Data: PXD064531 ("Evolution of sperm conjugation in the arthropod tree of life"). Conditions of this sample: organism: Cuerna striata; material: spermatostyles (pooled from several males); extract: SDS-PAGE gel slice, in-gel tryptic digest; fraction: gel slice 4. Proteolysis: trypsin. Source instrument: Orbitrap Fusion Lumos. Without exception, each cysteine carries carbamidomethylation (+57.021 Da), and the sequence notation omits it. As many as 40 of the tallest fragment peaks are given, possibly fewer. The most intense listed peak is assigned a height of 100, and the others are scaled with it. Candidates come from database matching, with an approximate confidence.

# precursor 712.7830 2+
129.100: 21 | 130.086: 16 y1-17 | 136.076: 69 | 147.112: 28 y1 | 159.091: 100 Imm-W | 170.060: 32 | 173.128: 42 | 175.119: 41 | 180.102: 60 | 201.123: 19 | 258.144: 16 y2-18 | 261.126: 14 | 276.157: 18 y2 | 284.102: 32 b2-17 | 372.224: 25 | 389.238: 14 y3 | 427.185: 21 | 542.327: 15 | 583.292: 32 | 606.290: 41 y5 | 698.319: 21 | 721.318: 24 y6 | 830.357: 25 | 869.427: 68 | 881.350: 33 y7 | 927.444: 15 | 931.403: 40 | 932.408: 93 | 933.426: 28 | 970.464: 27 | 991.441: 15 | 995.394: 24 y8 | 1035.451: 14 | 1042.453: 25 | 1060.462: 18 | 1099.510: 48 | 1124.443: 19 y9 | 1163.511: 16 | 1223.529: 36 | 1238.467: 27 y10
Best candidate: WNENCDGCLEK [very high]
Modifications: only the fixed ones; Monoisotopic mass: 1423.5496 Da; Share of listed intensity explained: 31%; Bonds covered: 9 of 10; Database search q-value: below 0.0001; Protein match: Mesencephalic astrocyte-derived neurotrophic factor homolog (g.10244, A0A1B6GB35); Residues: 147-157; Measured neutral mass: 1423.551 Da; Order not fixed by the main ion series: G7-C8